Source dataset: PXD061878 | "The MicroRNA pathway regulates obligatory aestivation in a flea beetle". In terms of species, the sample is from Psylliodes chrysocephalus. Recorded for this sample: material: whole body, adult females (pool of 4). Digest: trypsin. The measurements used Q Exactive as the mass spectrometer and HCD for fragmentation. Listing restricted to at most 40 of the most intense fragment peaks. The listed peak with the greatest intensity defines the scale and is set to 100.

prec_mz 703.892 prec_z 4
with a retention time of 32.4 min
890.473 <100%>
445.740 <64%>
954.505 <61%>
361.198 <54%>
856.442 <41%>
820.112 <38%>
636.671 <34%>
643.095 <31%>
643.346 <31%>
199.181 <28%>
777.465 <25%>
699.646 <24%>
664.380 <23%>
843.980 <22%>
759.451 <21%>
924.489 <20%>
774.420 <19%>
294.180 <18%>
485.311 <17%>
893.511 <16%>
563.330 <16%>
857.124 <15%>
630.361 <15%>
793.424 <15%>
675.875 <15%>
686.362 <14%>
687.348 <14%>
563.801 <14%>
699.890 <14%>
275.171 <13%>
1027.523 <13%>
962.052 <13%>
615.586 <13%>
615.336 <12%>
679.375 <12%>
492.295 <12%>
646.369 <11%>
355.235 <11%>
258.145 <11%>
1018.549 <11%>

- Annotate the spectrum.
  275.171 -> y2 +QK, 630.361 -> y5 +LNQ, 793.424 -> y6 +Y, 890.473 -> y7 +P, 445.740 -> y7++, 1027.523 -> y8 +H, 563.801 -> y9++ +V, 856.442 -> y14++, 954.505 -> y16++ +PV, 636.671 -> y16+++, 1018.549 -> y17++ +K, 679.375 -> y17+++, 774.420 -> y20+++ +ATI, 820.112 -> y21+++ +H, 615.336 -> y21++++, 355.235 -> b3 +LLQ, 492.295 -> b4 +H, 563.330 -> b5 +A, 664.380 -> b6 +T, 777.465 -> b7 +I, 843.980 -> b15++, 893.511 -> b16++ +V, 962.052 -> b17++ +H, 258.145 -> y2-NH3, 646.369 -> b6-H2O, 759.451 -> b7-H2O, 199.181 -> a2, 699.646 -> precursor-NH3++++, 615.586 -> y21++++ isotope

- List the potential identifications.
  * LLQHATIKPVTNQIEVHPYLNQQK [secure, 99%]